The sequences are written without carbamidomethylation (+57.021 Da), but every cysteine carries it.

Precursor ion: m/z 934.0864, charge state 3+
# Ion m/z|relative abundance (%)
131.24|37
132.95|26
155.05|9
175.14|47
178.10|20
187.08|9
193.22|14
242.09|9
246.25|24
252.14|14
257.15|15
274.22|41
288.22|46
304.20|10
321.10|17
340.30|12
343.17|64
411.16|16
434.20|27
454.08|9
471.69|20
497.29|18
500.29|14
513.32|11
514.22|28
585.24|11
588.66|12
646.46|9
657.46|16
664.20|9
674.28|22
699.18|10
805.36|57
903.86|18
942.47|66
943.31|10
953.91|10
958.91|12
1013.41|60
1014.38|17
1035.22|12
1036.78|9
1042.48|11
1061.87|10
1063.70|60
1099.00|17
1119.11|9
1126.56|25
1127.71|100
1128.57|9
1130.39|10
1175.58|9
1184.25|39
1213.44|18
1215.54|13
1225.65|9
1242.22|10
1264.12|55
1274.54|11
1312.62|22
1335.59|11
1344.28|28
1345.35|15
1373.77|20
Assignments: none
Leading candidate: unassigned
Observed mass: 2799.237 Da

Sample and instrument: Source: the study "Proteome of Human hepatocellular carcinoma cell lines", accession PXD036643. The sample was prepared from Homo sapiens. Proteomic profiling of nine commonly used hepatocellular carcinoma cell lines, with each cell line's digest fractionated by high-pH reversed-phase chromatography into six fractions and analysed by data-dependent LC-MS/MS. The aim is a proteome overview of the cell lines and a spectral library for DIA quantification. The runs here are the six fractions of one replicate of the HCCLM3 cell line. Digestion of the proteins employed trypsin. The instrument was Q Exactive HF, and the fragmentation method was HCD. Fragment tolerance: 0.5 m/z.